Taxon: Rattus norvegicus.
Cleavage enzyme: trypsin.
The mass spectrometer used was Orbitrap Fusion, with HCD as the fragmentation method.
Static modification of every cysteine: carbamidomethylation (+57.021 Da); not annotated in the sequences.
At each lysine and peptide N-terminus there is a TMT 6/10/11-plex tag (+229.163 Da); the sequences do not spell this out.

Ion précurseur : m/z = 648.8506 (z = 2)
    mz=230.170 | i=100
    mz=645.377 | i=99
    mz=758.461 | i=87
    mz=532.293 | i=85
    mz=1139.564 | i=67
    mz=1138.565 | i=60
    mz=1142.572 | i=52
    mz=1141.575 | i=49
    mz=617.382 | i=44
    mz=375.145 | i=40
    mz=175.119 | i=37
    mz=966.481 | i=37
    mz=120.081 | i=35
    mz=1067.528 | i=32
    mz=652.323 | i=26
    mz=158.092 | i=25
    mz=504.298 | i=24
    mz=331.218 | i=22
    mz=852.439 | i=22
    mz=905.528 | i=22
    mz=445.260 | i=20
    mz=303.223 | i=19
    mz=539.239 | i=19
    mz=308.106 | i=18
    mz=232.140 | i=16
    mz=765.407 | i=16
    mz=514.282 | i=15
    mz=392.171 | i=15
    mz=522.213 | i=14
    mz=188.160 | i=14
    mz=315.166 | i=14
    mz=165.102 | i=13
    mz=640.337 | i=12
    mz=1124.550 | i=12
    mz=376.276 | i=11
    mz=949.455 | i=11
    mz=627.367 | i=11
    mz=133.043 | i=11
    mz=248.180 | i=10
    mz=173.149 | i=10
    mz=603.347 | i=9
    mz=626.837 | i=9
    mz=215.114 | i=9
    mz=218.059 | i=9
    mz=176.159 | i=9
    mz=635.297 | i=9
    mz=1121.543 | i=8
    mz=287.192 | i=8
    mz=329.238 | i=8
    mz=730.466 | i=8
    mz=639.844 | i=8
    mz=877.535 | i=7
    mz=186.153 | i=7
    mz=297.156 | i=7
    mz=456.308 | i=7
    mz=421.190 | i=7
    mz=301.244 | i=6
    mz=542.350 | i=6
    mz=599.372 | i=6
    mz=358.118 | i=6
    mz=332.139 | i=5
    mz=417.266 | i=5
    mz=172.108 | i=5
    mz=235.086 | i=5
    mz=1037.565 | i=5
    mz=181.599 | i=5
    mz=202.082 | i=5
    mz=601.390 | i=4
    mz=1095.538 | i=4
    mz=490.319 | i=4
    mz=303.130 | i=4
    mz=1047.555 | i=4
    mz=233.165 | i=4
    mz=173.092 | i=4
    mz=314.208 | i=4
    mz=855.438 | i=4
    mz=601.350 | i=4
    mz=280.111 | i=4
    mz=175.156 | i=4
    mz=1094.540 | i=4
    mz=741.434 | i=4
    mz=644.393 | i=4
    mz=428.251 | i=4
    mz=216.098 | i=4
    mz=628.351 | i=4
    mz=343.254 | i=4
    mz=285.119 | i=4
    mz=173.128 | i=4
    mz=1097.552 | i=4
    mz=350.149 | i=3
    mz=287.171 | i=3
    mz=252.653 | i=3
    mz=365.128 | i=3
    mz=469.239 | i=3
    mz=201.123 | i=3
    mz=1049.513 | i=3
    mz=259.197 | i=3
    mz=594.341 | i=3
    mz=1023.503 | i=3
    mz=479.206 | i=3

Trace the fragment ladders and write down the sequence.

From precursor m/z 648.8506 and charge 2+, the neutral mass comes to 1295.687 Da.

Stepping through the y ions from the C-terminus, beginning from water plus a proton (19.018):
y1 175.119: +156.101 = R
y2 232.140: +57.021 = G
y3 392.171: +160.031 = C(+57.02)
y4 539.239: +147.068 = F
y5 652.323: +113.084 = L/I
y6 765.407: +113.084 = L/I
y7 852.439: +87.032 = S
y8 966.481: +114.042 = N
Last y ion to MH+: 330.21 = T with the terminal +229.16

From a start of one proton (1.007), the b ions read from the N-terminal end:
b1 331.218: +330.211 = T with the terminal +229.16
b2 445.260: +114.042 = N
b3 532.293: +87.033 = S
b4 645.377: +113.084 = L/I
b5 758.461: +113.084 = L/I
b6 905.528: +147.067 = F
Step from the final b ion to the whole peptide (MH+ - H2O): 373.16 = an open gap

So the match is TNSILFCGR, and its mass works out to 1295.686 Da. These steps cannot tell L from I.

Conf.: 99%
Explained peaks: F immonium = 120.081; C(cam) immonium = 133.043; y1-NH3 = 158.092; int. SI-CO = 173.128; y1 = 175.119; int. SI = 201.123; int. NS = 202.082; y2-NH3 = 215.114; int. CG = 218.059; cleaved tag = 230.170; y2 = 232.140; int. FC-CO = 280.111; int. NSI-H2O = 297.156; a1 = 303.223; int. FC = 308.106; int. SIL = 314.208; int. NSI = 315.166; b1 = 331.218; int. FCG = 365.128; y3-NH3 = 375.145; y3 = 392.171; a2 = 417.266; int. LFC = 421.190; int. NSIL = 428.251; b2 = 445.260; a3 = 504.298; b3-H2O = 514.282; y4-NH3 = 522.213; b3 = 532.293; y4 = 539.239; a4 = 617.382; b4-H2O = 627.367; b4-NH3 = 628.351; y5-NH3 = 635.297; parent-H2O++ = 639.844; parent-NH3++ = 640.337; b4 = 645.377; y5 = 652.323; a5 = 730.466; b5-NH3 = 741.434; b5 = 758.461; y6 = 765.407; y7 = 852.439; a6 = 877.535; b6 = 905.528; y8-NH3 = 949.455; y8 = 966.481; b7-H2O = 1047.555